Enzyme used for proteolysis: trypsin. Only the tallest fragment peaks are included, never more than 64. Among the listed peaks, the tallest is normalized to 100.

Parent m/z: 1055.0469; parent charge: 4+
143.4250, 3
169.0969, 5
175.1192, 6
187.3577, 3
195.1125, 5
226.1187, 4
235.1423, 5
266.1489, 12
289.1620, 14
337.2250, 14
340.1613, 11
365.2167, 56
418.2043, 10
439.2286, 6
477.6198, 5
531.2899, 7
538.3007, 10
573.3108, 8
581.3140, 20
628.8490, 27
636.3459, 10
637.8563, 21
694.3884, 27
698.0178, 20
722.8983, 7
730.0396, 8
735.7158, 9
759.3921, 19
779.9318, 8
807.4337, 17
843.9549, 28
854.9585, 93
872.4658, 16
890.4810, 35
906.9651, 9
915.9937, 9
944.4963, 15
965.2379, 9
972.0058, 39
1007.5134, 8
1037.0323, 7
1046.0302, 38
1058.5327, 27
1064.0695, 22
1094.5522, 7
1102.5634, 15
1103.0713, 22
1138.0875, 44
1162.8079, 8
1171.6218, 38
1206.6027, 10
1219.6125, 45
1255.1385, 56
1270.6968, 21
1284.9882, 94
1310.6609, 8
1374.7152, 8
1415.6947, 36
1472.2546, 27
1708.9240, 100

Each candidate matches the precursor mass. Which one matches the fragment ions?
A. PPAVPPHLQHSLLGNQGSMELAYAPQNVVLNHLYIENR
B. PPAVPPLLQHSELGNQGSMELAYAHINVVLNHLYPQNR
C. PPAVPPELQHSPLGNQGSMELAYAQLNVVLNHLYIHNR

The answer is A. Looking at matched b and y ions, we get 34 for A, 6 for B and 6 for C.

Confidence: 99%
Ions assigned: 169.0969 = int(PA), 175.1192 = y1, 195.1125 = b2, 226.1187 = int(PQ), 266.1489 = b3, 289.1620 = y2, 337.2250 = a4, 340.1613 = int(PQN), 365.2167 = b4, 418.2043 = y3, 439.2286 = int(PQNV), 531.2899 = y4, 538.3007 = int(PQNVV), 573.3108 = int(PPHLQ), 581.3140 = b11(2+), 628.8490 = b12-18(2+), 637.8563 = b12(2+), 694.3884 = b13(2+), 722.8983 = b14(2+), 779.9318 = b15(2+), 807.4337 = y6, 843.9549 = b16(2+), 854.9585 = y14(2+), 872.4658 = b17(2+), 890.4810 = y15(2+), 906.9651 = b18-18(2+), 915.9937 = b18(2+), 944.4963 = y7, 972.0058 = y16(2+), 1007.5134 = y17(2+), 1037.0323 = b20-18(2+), 1046.0302 = b20(2+), 1058.5327 = y8, 1064.0695 = y18(2+), 1102.5634 = b21(2+), 1103.0713 = b21(2+) isotope, 1138.0875 = b22(2+), 1171.6218 = y9, 1219.6125 = b23(2+), 1255.1385 = b24(2+), 1270.6968 = y10, 1284.9882 = y34(3+), 1415.6947 = y25(2+), 1472.2546 = y26(2+), 1708.9240 = y14